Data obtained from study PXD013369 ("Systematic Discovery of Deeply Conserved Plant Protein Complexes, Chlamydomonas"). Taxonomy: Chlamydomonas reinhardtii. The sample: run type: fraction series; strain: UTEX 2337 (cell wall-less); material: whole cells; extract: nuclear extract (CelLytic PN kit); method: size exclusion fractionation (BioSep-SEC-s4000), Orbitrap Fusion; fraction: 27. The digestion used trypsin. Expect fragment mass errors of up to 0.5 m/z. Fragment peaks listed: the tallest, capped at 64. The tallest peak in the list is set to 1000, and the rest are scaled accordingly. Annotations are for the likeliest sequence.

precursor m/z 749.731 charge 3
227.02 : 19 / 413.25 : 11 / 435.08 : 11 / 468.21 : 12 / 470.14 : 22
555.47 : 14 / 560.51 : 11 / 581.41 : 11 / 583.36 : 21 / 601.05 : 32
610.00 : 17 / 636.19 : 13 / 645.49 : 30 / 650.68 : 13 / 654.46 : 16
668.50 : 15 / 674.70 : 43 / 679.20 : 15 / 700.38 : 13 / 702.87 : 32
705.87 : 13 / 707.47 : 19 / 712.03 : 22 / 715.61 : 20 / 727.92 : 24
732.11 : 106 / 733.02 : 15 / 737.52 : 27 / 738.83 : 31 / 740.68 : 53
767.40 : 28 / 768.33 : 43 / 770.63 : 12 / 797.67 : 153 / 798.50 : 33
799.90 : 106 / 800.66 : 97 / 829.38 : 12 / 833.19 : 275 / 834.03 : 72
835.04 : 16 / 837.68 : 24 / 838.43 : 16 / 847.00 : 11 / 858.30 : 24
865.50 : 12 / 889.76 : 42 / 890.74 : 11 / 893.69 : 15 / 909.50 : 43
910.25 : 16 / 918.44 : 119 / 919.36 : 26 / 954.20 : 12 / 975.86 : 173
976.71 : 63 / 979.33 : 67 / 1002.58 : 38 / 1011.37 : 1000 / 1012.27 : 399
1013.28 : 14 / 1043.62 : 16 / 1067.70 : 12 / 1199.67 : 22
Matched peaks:
| m/z | ion |
|---|---|
| 732.11 | y12(2+) |
| 797.67 | y13(2+) +M |
| 833.19 | y14(2+) +A |
| 889.76 | y15(2+) +L |
| 918.44 | y16(2+) +G |
| 975.86 | y17(2+) +D |
| 1011.37 | y18(2+) +A |
| 470.14 | b5 |
| 583.36 | b6 +L |
| 767.40 | b8-18 |
Potential peptides:
* LIADGLAMYEQELAAQINKR: near certain
Mods: none; Molecular formula: C98H163N27O31S; Calculated mass: 2246.1729 Da; Neutral mass: 2246.171 Da